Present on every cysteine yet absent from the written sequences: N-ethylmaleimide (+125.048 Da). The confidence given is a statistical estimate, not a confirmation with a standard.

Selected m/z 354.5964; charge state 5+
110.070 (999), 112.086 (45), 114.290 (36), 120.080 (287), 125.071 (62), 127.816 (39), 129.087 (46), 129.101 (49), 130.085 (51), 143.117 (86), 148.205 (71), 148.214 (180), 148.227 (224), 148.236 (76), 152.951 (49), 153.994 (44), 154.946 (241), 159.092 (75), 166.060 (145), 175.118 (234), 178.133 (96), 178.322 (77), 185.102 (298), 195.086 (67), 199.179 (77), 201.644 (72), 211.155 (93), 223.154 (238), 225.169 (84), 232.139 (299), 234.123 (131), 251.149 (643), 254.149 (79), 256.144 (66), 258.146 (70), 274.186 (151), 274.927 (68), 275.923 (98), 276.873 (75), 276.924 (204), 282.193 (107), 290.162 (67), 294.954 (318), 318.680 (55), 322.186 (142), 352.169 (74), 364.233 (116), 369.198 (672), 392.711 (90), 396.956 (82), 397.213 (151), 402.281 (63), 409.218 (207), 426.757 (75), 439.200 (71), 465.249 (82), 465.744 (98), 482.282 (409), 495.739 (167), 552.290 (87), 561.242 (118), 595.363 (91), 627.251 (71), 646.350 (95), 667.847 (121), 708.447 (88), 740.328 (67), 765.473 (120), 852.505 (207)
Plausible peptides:
* ALHLGSNSHSGLLLHGR (very strong, 99%)
Chemical formula: C76H125N27O22
Theoretical neutral mass: 1767.9492 Da
Error: -2.0 ppm
Bond coverage: 11 of 16
Precursor neutral mass: 1767.946 Da
Residues the ladder does not order: A1-H3, G5-S6, N7-H9
Peak labels:
| m/z | ion |
|---|---|
| 110.07 | immonium H |
| 112.09 | immonium R-NH3 |
| 175.12 | y1+ |
| 185.10 | y3++ |
| 232.14 | y2+ |
| 258.15 | internal LGS |
| 290.16 | b6++ |
| 322.19 | b3+ |
| 352.17 | y3-NH3+ |
| 364.23 | internal LHL |
| 369.20 | y3+ |
| 426.76 | y8++ |
| 465.25 | y4-NH3+ |
| 482.28 | y4+ |
| 595.36 | y5+ |
| 667.85 | y13++ |
| 708.45 | y6+ |
| 765.47 | y7+ |
| 852.51 | y8+ |

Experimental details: Species in the dataset: Yarrowia lipolytica and Rhodotorula toruloides. Sample details: strain: IFO0880; material: cells; method: label-free data-dependent acquisition, Orbitrap Fusion Lumos. For digestion, trypsin was used. The method of fragmentation was HCD.